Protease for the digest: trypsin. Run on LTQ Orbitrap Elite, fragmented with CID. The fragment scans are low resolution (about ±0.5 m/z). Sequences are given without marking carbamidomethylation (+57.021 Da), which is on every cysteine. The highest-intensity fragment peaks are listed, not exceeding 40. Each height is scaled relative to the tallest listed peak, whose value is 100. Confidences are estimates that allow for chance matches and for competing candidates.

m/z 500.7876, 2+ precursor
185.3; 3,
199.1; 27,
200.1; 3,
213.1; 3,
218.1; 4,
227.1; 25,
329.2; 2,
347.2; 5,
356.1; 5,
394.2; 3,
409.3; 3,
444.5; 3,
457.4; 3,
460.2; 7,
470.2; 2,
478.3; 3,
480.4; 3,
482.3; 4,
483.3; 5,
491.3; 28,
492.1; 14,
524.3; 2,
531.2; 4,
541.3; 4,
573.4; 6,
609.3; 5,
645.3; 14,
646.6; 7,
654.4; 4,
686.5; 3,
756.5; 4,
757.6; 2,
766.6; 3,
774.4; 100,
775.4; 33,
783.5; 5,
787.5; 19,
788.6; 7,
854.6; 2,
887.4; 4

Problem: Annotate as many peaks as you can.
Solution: 774.4 y7, 775.4 y7 isotope, 199.1 a2, 227.1 b2, 645.3 y6, 460.2 y4, 347.2 y3, 356.1 b3, 783.5 b7, 218.1 y2, 887.4 y8, 531.2 y5, 654.4 b6, 541.3 b5, 524.3 b5-NH3, 329.2 y3-H2O, 470.2 b4

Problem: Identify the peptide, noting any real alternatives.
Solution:
  LIENALEAK 0.99